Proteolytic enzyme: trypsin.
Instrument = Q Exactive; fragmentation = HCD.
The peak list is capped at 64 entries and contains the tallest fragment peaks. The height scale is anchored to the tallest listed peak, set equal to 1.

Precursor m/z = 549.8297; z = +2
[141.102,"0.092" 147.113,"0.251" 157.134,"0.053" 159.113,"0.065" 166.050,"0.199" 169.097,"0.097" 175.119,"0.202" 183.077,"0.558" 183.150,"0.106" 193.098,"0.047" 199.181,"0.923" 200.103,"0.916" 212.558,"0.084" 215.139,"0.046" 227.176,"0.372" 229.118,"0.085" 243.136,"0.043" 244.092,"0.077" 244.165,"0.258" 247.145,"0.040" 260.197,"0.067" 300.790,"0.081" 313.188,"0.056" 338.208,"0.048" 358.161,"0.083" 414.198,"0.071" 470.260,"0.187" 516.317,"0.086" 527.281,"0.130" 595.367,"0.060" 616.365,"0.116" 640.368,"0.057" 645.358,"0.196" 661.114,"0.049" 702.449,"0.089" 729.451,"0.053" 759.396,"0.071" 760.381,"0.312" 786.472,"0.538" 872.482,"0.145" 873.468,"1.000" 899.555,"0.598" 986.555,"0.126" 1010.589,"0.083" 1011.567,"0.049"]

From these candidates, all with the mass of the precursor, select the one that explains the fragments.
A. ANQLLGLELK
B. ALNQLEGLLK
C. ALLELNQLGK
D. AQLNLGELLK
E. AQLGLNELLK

The answer is E. Compare the matched b and y ions: 2 for A, 2 for B, 1 for C, 6 for D and 8 for E.

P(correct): 0.99
Fragment matches: y1 147.113 | y2 260.197 | y5 616.365 | y6 729.451 | y7 786.472 | y8 899.555 | b2 200.103 | b3 313.188 | y9-NH3 1010.589 | b2-NH3 183.077 | int(GLNE) 414.198 | int(LNEL) 470.260